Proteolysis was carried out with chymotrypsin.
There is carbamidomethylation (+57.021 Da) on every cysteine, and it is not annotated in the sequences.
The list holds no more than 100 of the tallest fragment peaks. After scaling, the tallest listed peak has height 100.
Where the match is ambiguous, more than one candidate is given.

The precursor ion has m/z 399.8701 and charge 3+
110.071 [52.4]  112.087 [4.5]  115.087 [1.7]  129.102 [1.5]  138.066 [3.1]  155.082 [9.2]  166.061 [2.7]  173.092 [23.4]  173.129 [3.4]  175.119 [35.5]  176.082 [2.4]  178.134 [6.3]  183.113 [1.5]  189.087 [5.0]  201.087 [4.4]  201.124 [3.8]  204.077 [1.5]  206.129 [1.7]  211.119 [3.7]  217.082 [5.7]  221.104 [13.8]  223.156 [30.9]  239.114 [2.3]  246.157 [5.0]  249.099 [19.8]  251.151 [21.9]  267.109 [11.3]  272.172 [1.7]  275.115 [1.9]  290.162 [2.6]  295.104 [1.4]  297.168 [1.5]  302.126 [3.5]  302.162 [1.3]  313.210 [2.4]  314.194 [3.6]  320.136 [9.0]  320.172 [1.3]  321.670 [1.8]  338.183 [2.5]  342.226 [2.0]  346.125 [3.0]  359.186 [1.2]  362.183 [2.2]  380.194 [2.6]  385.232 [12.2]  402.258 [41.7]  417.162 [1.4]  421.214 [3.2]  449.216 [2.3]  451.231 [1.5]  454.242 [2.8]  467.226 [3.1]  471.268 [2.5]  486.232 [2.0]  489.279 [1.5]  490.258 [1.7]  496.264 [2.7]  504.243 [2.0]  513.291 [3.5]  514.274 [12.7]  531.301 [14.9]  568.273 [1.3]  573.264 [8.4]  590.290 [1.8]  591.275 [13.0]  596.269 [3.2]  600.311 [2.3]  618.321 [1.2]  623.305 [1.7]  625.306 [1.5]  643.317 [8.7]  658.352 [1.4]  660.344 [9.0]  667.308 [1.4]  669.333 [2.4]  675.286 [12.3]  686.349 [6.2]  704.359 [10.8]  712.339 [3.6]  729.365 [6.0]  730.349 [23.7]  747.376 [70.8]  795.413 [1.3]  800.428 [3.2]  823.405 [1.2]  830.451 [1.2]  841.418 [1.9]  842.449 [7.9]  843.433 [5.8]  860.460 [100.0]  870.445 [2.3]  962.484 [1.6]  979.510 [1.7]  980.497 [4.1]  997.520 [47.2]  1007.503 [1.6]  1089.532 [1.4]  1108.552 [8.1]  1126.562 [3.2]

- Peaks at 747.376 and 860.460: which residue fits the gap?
  Measured gap 113.084 versus residue mass 113.084: a match to leucine or isoleucine (L/I).

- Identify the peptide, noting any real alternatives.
  AEHLSEEARR (firm)

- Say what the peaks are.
  110.071: imm(H) | 112.087: imm(R-17) | 173.092: a2 | 173.129: internal-LS-28 | 175.119: y1 | 183.113: internal-LS-18 | 189.087: internal-SE-28 | 201.087: b2 | 201.124: internal-LS | 217.082: internal-SE | 223.156: internal-HL-28 | 239.114: internal-EH-28 | 249.099: internal-EH-18 | 251.151: internal-HL | 267.109: internal-EH | 313.210: y2-18 | 314.194: y2-17 | 320.136: b3-18 | 320.172: internal-HLS-18 | 321.670: y5-18(2+) | 338.183: internal-HLS | 346.125: internal-SEE | 362.183: internal-EHL-18 | 380.194: internal-EHL | 385.232: y3-17 | 402.258: y3 | 417.162: internal-SEEA | 451.231: b4 | 467.226: internal-EHLS | 486.232: internal-EEAR | 490.258: y8-18(2+) | 513.291: y4-18 | 514.274: y4-17 | 531.301: y4 | 643.317: y5-17 | 660.344: y5 | 667.308: b6 | 729.365: y6-18 | 730.349: y6-17 | 747.376: y6 | 842.449: y7-18 | 843.433: y7-17 | 860.460: y7 | 979.510: y8-18 | 980.497: y8-17 | 997.520: y8 | 1108.552: y9-18 | 1126.562: y9

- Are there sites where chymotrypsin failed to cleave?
  Cleavage did not occur after L4; the total is 1.